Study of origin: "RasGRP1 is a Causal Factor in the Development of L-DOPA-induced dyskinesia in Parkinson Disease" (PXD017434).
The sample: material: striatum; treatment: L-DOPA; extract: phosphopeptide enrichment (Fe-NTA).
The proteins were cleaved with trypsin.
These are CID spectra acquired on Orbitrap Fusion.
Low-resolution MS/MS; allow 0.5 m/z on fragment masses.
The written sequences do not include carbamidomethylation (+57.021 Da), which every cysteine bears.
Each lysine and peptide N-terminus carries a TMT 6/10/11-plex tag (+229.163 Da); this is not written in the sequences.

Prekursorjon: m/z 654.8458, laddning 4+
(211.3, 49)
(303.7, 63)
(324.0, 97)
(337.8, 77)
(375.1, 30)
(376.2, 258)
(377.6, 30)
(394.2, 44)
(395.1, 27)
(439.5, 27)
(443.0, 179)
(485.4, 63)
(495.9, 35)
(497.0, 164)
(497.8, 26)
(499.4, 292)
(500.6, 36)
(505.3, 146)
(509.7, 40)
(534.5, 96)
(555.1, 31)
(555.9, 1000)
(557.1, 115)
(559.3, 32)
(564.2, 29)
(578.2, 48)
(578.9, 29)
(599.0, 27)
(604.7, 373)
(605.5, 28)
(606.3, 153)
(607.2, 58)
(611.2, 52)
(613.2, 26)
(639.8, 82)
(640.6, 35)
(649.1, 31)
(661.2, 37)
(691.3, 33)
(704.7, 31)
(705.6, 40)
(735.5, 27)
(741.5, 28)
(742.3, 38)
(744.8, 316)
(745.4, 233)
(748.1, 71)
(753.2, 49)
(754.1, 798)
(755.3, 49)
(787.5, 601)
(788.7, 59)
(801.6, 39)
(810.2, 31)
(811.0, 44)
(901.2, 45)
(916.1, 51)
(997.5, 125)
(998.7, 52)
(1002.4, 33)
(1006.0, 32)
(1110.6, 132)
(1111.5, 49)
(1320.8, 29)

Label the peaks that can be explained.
{"y3++": 303.7, "y1+": 376.2, "b6++": 443.0, "b7++": 499.4, "y2+": 505.3, "y7++": 509.7, "b8++": 555.9, "b3-H2O+": 559.3, "b9++": 604.7, "y3+": 606.3, "y3+ M+1": 607.2, "y9-H2O++": 639.8, "y4+": 735.5, "y11-H2O++": 744.8, "y11++": 754.1, "b5+": 787.5, "b5+ M+1": 788.7, "b7+": 997.5, "b7+ M+1": 998.7, "b16++": 1006.0, "b8+": 1110.6, "b8+ M+1": 1111.5, "b10+": 1320.8}

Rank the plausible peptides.
* MESPIPILPLPT[+79.9663]PDAETEK (confidence 99%)